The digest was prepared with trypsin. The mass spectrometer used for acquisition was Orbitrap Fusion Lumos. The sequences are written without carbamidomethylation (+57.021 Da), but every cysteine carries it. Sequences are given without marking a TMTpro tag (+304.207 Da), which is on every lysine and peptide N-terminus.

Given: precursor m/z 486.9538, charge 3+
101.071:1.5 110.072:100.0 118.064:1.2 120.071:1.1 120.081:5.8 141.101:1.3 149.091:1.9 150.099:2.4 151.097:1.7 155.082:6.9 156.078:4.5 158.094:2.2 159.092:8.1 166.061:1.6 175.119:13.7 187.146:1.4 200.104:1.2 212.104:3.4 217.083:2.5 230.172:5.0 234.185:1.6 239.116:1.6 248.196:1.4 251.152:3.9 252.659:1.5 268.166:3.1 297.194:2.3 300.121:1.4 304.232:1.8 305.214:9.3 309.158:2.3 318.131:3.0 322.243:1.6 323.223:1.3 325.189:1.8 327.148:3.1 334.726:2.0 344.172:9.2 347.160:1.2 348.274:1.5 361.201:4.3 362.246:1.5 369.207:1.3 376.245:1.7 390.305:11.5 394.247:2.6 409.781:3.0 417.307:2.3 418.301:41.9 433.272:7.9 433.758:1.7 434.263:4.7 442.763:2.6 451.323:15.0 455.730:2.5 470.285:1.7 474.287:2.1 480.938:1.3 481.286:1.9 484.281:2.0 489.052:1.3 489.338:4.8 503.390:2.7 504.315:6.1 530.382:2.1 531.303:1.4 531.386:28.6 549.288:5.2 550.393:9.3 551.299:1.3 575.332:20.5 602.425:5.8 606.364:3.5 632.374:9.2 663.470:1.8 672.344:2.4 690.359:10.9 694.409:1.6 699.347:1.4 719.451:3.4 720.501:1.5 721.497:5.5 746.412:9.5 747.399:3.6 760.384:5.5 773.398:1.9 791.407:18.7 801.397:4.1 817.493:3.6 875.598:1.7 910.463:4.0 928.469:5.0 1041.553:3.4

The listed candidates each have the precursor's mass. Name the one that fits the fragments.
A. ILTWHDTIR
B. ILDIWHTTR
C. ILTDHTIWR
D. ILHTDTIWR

D
A count of matched b and y ions gives 5 for A, 5 for B, 9 for C and 12 for D.

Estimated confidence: 99%
Ion assignments: immonium H at 110.072 | y1-NH3 at 158.094 | immonium W at 159.092 | y1 at 175.119 | internal TD at 217.083 | internal HT at 239.116 | internal LH at 251.152 | internal TDT-H2O at 300.121 | intact tag at 305.214 | internal TDT at 318.131 | b3++ at 334.726 | y2-NH3 at 344.172 | y2 at 361.201 | b4-H2O++ at 376.245 | a1 at 390.305 | b1 at 418.301 | b5-H2O++ at 433.758 | b5++ at 442.763 | y7-H2O++ at 455.730 | y3 at 474.287 | b6-H2O++ at 484.281 | a2 at 503.390 | b2 at 531.386 | y4 at 575.332 | y5-H2O at 672.344 | y5 at 690.359 | y6-H2O at 773.398 | y6 at 791.407 | y7-H2O at 910.463 | y7 at 928.469 | y8 at 1041.553